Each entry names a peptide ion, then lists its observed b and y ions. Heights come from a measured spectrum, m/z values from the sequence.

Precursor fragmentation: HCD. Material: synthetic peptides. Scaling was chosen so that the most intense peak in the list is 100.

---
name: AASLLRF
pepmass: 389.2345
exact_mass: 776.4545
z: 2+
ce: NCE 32
ms2:
  143.08: 28  # b2
  166.09: 6  # y1
  230.11: 5  # b3
  274.68: 2  # y4^2
  322.19: 8  # y2
  435.27: 47  # y3
  548.36: 34  # y4
  635.39: 100  # y5
  706.42: 21  # y6

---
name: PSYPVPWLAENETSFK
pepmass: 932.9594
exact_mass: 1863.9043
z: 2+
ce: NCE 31
ms2:
  147.11: 4  # y1
  185.09: 34  # b2
  294.18: 7  # y2
  348.16: 43  # b3
  381.21: 7  # y3
  445.21: 32  # b4
  482.26: 9  # y4
  544.28: 26  # b5
  611.30: 4  # y5
  661.32: 30  # y11^2
  725.35: 13  # y6
  840.92: 4  # y14^2
  854.39: 16  # y7
  925.43: 32  # y8
  940.49: 3  # b8
  1038.51: 23  # y9
  1224.59: 10  # y10
  1321.64: 100  # y11
  1420.71: 5  # y12
  1517.76: 20  # y13

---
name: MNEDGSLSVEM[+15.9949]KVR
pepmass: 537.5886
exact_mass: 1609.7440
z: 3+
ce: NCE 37
ms2:
  175.12: 40  # y1
  246.09: 40  # b2
  274.19: 24  # y2
  275.16: 4  # y4^2
  339.68: 1  # y5^2
  375.13: 7  # b3
  389.22: 12  # y6^2
  402.28: 22  # y3
  432.73: 28  # y7^2
  489.28: 21  # y8^2
  532.79: 9  # y9^2
  549.32: 25  # y4
  561.30: 28  # y10^2
  618.82: 13  # y11^2
  678.36: 71  # y5
  683.34: 6  # y12^2
  740.36: 3  # y13^2
  777.43: 37  # y6
  864.46: 100  # y7
  977.54: 24  # y8
  1064.58: 6  # y9
  1121.60: 13  # y10
  1236.63: 9  # y11

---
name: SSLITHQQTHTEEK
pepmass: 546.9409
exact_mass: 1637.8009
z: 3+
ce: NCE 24
ms2:
  147.11: 4  # y1
  175.07: 21  # b2
  276.16: 14  # y2
  288.16: 17  # b3
  401.24: 6  # b4
  500.74: 4  # y8^2
  502.29: 2  # b5
  506.25: 4  # y4
  567.29: 3  # b10^2
  569.27: 28  # y9^2
  617.81: 1  # b11^2
  619.79: 91  # y10^2
  643.30: 5  # y5
  676.33: 100  # y11^2
  682.33: 27  # b12^2
  732.88: 97  # y12^2
  744.35: 4  # y6
  746.85: 14  # b13^2
  767.40: 3  # b7
  776.39: 18  # y13^2
  1000.47: 3  # y8

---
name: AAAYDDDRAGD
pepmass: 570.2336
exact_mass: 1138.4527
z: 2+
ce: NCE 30
ms2:
  134.04: 6  # y1
  143.08: 59  # b2
  191.07: 9  # y2
  214.12: 38  # b3
  262.10: 3  # y3
  377.18: 4  # b4
  418.20: 8  # y4
  463.68: 12  # y8^2
  499.20: 9  # y9^2
  533.23: 18  # y5
  648.26: 25  # y6
  763.29: 100  # y7
  878.36: 10  # b8
  926.35: 67  # y8
  949.40: 7  # b9
  997.39: 51  # y9
  1006.42: 3  # b10
  1068.42: 5  # y10

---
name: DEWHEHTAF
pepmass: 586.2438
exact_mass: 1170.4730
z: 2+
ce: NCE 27
ms2:
  166.09: 46  # y1
  237.12: 26  # y2
  245.08: 23  # b2
  417.66: 31  # b6^2
  464.21: 34  # y7^2
  468.19: 77  # b7^2
  503.70: 100  # b8^2
  604.27: 17  # y5
  697.26: 20  # b5
  741.33: 26  # y6
  834.32: 43  # b6
  927.41: 23  # y7
  935.36: 14  # b7
  1006.40: 11  # b8